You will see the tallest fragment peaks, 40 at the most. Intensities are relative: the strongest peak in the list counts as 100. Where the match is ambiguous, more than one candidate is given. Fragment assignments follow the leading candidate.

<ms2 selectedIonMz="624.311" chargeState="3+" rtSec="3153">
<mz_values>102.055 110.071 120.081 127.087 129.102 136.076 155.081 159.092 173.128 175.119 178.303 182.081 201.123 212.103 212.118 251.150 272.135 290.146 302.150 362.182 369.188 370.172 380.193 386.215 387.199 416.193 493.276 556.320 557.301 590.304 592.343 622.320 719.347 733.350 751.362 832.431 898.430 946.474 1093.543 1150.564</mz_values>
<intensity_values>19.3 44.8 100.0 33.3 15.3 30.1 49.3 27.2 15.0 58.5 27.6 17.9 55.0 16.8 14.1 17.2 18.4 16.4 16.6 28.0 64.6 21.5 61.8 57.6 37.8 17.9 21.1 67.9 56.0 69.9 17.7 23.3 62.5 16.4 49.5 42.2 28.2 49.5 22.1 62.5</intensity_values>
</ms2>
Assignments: 175.119 = y1 | 290.146 = y2 | 387.199 = y3 | 557.301 = y5 | 380.193 = b3 | 493.276 = b4 | 622.320 = b5 | 751.362 = b6 | 898.430 = b7 | 272.135 = y2-H2O | 369.188 = y3-H2O | 370.172 = y3-NH3 | 362.182 = b3-H2O | 733.350 = b6-H2O | 102.055 = a1 | 110.071 = imm. H | 120.081 = imm. F
Top hit: ELHIEEFESSLGLPN(+0.98)R, 0.90
Molecular formula: C82H127N21O29 | Explained intensity: 45% | Species: Scylla paramamosain | Order taken from the database: E1-H3, E8-L11, G12-L13

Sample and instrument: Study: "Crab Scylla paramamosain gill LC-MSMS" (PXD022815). Organism(s): Scylla paramamosain. The protein sample was treated with trypsin for digestion. Which instrument and fragmentation? Orbitrap Fusion Lumos and HCD.